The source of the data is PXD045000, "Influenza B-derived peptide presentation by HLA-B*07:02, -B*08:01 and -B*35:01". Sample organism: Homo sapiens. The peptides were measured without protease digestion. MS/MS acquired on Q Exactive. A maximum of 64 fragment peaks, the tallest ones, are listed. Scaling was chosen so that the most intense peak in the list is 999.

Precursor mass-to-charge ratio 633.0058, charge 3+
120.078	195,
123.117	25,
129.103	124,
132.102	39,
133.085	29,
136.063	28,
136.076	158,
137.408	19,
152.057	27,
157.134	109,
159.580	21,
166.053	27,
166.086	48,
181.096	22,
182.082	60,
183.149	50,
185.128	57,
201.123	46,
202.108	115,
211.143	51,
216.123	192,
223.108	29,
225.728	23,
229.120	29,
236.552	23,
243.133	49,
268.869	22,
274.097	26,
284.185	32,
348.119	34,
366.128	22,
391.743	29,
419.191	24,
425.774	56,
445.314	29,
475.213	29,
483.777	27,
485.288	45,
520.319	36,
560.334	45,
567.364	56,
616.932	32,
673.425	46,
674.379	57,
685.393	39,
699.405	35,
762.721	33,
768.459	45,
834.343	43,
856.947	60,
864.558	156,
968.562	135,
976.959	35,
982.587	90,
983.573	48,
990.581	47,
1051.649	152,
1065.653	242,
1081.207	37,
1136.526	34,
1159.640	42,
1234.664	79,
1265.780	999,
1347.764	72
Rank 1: LADSYLDEGFLLDKKIG
How sure: fairly high
Modified residues: none | Chemical formula: C87H137N19O28 | Error: +4.0 ppm | Share of listed intensity explained: 21% | Bond coverage: 6 of 16 | Protein: T-complex protein 1 subunit beta (CCT2, P78371) | Residues the ladder does not order: L1-A2, D3-Y5, D7-L11, K14-G17
Interpreted peaks: 120.078 imm(F), 136.076 imm(Y), 157.134 a2, 185.128 b2, 348.119 internal-DSY-H2O, 366.128 internal-DSY, 445.314 y4, 560.334 y5, 673.425 y6, 674.379 y12++, 856.947 y15++, 1234.664 y11, 1347.764 y12